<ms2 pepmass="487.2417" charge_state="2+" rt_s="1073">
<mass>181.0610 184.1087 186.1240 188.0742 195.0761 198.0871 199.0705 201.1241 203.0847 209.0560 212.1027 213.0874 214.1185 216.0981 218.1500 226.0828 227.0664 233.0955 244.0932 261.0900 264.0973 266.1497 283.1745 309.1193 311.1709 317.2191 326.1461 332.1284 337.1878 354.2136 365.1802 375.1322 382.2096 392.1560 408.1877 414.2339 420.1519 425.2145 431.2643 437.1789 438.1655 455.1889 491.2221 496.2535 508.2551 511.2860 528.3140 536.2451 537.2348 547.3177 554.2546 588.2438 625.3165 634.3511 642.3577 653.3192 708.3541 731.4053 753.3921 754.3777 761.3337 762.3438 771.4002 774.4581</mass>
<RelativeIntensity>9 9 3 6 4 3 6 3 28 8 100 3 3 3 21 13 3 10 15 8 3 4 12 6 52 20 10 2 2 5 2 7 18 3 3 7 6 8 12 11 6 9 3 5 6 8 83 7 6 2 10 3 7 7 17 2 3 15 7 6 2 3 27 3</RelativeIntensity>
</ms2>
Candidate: AMENPNVAK
Assignment confidence: almost certain
Backbone bonds with an ion: 6 of 8
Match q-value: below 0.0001
Ions assigned:
201.1241  y2-NH3+
203.0847  b2+
218.1500  y2+
311.1709  internal-PNV
317.2191  y3+
326.1461  internal-NPN
332.1284  b3+
375.1322  internal-MEN
382.2096  internal-PNVA
414.2339  y4-NH3+
425.2145  internal-NPNV
431.2643  y4+
455.1889  internal-ENPN
511.2860  y5-NH3+
528.3140  y5+
642.3577  y6+
753.3921  y7-H2O+
754.3777  y7-NH3+
771.4002  y7+

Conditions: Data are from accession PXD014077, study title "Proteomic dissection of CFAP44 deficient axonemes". The material is from Leishmania mexicana MHOM/GT/2001/U1103. Sample conditions: strain: MHOM/GT/2001/U1103 Cas9 T7; material: flagellar skeletons (axonemes) of promastigotes; genotype: parental (Cas9 T7); extract: detergent- and salt-insoluble flagellar skeleton fraction. Protease used: trypsin. Recorded with HCD fragmentation (instrument: Q Exactive).